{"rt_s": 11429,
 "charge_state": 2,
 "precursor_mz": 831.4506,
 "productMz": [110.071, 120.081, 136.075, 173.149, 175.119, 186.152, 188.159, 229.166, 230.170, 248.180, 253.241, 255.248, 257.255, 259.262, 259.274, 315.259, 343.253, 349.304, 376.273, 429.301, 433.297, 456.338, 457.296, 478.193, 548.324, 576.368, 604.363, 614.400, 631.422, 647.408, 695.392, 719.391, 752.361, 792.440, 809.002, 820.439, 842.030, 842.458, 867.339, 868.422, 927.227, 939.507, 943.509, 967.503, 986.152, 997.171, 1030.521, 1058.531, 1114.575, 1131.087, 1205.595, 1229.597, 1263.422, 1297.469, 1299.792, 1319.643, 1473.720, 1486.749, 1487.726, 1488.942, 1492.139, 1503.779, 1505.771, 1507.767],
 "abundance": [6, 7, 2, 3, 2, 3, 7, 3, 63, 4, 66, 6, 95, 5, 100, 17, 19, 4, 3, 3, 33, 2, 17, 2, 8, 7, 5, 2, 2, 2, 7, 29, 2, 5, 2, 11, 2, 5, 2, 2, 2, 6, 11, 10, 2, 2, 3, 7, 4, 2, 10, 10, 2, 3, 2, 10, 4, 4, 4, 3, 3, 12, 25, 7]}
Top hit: [+229.1629]-LNFDTFFDGK[+229.1629]
Match confidence: 99%
PTMs: a TMT 6/10/11-plex tag on the N-terminus and a TMT 6/10/11-plex tag on K10 | Chemical formula: C73[13C]8H118N14[15N]2O21 | Theoretical neutral mass: 1660.8867 Da | Precursor error: -0.0 ppm | Explained intensity: 43% | Bond coverage: 9 of 9 | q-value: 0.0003 | Protein match: Uncharacterized protein (MGAL_10B088817, A0A8B6HEA1) | Position in protein: 697-706 | Protein's organism: Mytilus galloprovincialis | Measured neutral mass: 1660.887 Da
Peak identities:
| m/z | ion |
|---|---|
| 230.170 | cleaved tag |
| 433.297 | y2 |
| 719.391 | b4 |
| 343.253 | b1 |
| 457.296 | b2 |
| 315.259 | a1 |
| 943.509 | y6 |
| 820.439 | b5 |
| 967.503 | b6 |
| 1229.597 | b8 |
| 1205.595 | y8 |
| 1319.643 | y9 |
| 548.324 | y3 |
| 120.081 | imm. F |
| 695.392 | y4 |
| 576.368 | a3 |
| 1058.531 | y7 |
| 939.507 | a6 |
| 604.363 | b3 |
| 842.458 | y5 |
| 792.440 | a5 |
| 1114.575 | b7 |
| 429.301 | a2 |
| 376.273 | y1 |
| 478.193 | internal NFDT |

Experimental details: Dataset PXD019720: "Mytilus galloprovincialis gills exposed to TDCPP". Biological source: Mytilus galloprovincialis. Experimental condition: run type: fraction series; material: gills; mixed conditions: control, solvent control (acetone) and TDCPP 10 µg/L at 7 and 28 days; extract: high pH reversed-phase peptide fraction; fraction: fraction 6. The digest was prepared with trypsin. These spectra were measured on LTQ Orbitrap Elite.